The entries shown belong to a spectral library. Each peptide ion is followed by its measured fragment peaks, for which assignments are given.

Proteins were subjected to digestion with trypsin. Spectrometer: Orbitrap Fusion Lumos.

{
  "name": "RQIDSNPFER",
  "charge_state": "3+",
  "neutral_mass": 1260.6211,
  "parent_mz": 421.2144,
  "mz": [120.08,129.10,139.05,147.11,157.11,158.09,175.12,197.13,199.18,202.08,217.10,217.13,226.12,229.12,235.11,240.15,245.13,257.17,263.10,268.14,269.12,277.12,285.17,286.15,287.14,304.16,325.12,353.23,370.26,374.17,381.22,398.25,415.28,416.19,431.23,433.22,434.20,441.29,447.22,448.23,451.23,496.25,513.28,519.26,531.26,547.26,548.28,565.27,572.31,582.30,599.33,600.31,610.26,615.36,617.33,628.27,651.32,669.33,673.29,686.35,693.36,697.33,714.35,728.44],
  "i": [22,4,2,2,4,2,16,2,4,2,2,6,3,2,3,3,3,2,2,5,3,2,17,4,3,14,3,5,19,2,8,16,3,2,2,3,4,5,4,5,40,7,52,5,9,4,100,2,4,17,3,21,2,14,15,30,3,6,4,8,9,6,20,2],
  "ann": ["imm. F","","","","y1-H2O","y1-NH3","y1","","","SN internal","","PF-CO internal","y3²⁺","ID internal","","","PF internal","a2","","b2-NH3","","FE internal","b2","y2-H2O","y2-NH3","y2","","","a3","PFE internal","b3-NH3","b3","","","","y3-H2O","y3-NH3","","","","y3","b4-NH3","b4","","y4-NH3","","y4","","a5","b5-H2O","","b5","","","","","","","","a6","","b6-NH3","b6",""]
}
Confidence in the match: 0.99